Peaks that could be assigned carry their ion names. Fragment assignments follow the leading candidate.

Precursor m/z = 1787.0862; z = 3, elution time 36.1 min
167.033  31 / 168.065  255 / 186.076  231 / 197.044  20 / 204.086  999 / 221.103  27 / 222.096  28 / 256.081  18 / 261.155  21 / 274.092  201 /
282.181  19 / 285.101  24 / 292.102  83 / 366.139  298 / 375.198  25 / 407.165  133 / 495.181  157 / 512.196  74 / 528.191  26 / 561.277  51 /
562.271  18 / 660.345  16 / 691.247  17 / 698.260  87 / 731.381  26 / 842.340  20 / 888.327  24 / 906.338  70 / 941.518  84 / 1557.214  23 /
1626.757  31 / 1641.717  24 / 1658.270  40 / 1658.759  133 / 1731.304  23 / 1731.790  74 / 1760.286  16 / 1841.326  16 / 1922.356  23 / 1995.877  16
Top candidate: no peptide assigned

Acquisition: Cleavage enzyme: trypsin. Fragmented by HCD.